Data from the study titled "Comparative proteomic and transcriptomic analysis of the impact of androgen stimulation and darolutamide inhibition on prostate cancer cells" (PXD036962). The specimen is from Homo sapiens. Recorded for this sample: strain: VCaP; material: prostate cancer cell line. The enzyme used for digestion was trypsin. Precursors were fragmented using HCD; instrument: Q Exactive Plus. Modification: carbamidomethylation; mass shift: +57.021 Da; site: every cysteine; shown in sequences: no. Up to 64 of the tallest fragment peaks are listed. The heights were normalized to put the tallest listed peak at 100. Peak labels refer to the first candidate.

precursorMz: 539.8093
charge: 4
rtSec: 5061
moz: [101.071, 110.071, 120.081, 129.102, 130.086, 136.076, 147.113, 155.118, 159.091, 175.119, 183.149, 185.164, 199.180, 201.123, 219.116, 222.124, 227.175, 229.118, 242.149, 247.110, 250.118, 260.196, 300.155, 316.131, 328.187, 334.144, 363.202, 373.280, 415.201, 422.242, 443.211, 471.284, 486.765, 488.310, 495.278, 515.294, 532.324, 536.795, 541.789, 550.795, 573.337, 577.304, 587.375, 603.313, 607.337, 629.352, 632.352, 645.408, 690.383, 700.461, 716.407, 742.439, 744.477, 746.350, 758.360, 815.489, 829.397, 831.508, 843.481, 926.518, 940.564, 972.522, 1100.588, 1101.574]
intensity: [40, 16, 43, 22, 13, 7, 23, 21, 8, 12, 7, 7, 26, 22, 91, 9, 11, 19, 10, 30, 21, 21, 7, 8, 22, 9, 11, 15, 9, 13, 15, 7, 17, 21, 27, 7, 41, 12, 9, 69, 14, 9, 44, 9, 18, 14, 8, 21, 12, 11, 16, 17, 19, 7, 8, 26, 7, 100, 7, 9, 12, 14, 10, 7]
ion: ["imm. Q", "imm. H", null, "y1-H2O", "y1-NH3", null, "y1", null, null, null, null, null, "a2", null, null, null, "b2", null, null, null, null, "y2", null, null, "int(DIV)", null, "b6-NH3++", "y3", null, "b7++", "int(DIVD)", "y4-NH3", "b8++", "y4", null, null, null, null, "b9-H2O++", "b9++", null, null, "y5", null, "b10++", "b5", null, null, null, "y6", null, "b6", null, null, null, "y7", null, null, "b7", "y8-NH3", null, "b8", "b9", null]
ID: LLQHHITEQLQDIVDILK
How sure: secure
Alternative assignments: none
PTMs: none
Precursor error: +3.7 ppm
Order not shown by the fragments: Q3-H5